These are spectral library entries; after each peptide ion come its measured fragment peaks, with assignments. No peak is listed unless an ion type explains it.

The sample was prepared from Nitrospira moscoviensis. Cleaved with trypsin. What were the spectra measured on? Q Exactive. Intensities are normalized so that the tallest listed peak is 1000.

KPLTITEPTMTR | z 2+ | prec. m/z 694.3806
101.107: 121 a1
175.118: 317 y1
183.149: 515 internal PL-CO
187.142: 232 internal LT-CO
208.144: 148 b2-H2O
211.143: 408 internal PL
215.138: 203 internal LT
226.154: 388 b2
294.179: 172 internal PLT-H2O
312.189: 320 internal PLT
321.226: 601 b3-H2O
339.236: 274 b3
422.272: 123 b4-H2O
440.281: 156 b4
605.305: 631 y5
621.321: 121 y11-H2O 2+
685.367: 232 prec-H2O 2+
685.871: 243 prec-NH3 2+
734.339: 338 y6
835.391: 763 y7
948.476: 474 y8
1049.524: 1000 y9
1162.617: 523 y10
1259.670: 485 y11
Est. probability: 0.99

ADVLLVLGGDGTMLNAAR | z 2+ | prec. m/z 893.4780
171.111: 97 internal LG
175.119: 228 y1
185.163: 141 internal VL-CO
213.159: 300 internal VL
227.174: 184 internal LL
258.144: 99 a3
286.138: 602 b3
326.242: 210 internal VLL
328.187: 110 internal DVL
371.227: 150 a4
399.221: 456 b4
431.233: 110 y4
441.270: 125 internal DVLL
484.311: 108 a5
494.296: 80 b5-H2O
512.305: 361 b5
611.376: 119 b6
833.426: 502 y8
948.456: 119 y9
1005.479: 244 y10
1062.493: 1000 y11
1175.578: 797 y12
1274.657: 356 y13
Est. probability: 0.99